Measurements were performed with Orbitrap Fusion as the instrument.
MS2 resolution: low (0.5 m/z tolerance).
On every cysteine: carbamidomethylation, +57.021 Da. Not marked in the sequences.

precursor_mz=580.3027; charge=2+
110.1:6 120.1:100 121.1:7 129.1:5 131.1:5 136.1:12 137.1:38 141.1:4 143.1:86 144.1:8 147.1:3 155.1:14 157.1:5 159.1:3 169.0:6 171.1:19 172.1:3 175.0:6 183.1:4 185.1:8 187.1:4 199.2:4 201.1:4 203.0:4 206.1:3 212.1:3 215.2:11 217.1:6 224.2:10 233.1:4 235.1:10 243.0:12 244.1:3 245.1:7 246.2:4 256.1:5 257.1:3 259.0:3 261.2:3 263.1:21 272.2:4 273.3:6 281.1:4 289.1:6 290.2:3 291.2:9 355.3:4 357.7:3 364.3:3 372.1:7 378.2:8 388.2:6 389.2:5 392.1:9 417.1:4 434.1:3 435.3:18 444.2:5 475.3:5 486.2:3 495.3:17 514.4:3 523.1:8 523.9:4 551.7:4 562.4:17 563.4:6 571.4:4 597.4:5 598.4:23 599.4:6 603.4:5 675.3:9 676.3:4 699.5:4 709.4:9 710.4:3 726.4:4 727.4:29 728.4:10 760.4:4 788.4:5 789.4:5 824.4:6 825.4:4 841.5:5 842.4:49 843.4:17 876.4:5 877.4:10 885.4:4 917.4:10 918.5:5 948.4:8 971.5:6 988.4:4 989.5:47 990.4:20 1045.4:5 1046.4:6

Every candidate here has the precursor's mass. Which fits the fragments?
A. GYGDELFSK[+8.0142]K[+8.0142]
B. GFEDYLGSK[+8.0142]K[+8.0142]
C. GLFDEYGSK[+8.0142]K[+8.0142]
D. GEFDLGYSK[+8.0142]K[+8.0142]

GLFDEYGSK[+8.0142]K[+8.0142], option C. Matched b and y ions per candidate: 4 for A, 5 for B, 13 for C and 7 for D.

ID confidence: confident, 99%
Labelled peaks:
* 155.1 = y1 +K[+8.0142]
* 291.2 = y2 +K[+8.0142]
* 378.2 = y3 +S
* 435.3 = y4 +G
* 598.4 = y5 +Y
* 727.4 = y6 +E
* 842.4 = y7 +D
* 989.5 = y8 +F
* 495.3 = y8(2+)
* 171.1 = b2 +GL
* 562.4 = b5 +FDE
* 137.1 = y1-H2O
* 709.4 = y6-H2O
* 824.4 = y7-H2O
* 971.5 = y8-H2O
* 988.4 = b9-NH3
* 143.1 = a2
* 120.1 = immonium F
* 136.1 = immonium Y
* 563.4 = b5 iso1
* 599.4 = y5 iso1
* 728.4 = y6 iso1
* 843.4 = y7 iso1
* 990.4 = y8 iso1